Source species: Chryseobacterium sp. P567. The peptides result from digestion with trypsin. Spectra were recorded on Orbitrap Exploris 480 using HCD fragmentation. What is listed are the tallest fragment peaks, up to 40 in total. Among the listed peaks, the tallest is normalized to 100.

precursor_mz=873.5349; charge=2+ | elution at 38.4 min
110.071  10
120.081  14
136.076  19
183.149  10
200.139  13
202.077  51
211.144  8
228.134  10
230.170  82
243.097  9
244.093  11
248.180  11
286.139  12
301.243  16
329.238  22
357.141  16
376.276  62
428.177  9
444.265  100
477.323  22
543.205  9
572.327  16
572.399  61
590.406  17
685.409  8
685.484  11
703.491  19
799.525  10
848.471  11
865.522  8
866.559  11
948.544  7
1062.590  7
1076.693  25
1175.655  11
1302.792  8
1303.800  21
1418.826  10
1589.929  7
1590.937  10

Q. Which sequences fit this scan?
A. (+229.16)-VN(+0.98)QIYVNLPVK(+229.16) - 99%

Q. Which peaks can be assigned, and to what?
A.
- imm. Y, 136.076
- LP-CO internal, 183.149
- NL-CO internal, 200.139
- LP internal, 211.144
- NL internal, 228.134
- tag ion, 230.170
- N(+0.98)Q internal, 244.093
- a1, 301.243
- b1, 329.238
- y1, 376.276
- b2, 444.265
- b3, 572.327
- y3, 572.399
- b4, 685.409
- y4, 685.484
- y5, 799.525
- b5, 848.471
- y9, 1302.792

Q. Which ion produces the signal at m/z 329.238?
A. m/z 329.238 is labelled b1, which refers to the first residue (V), charge 1+.

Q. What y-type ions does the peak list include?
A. y1, y3, y4, y5 and y9.

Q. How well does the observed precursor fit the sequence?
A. Taking 873.5319 as the calculated m/z, the error equals +3.4 ppm.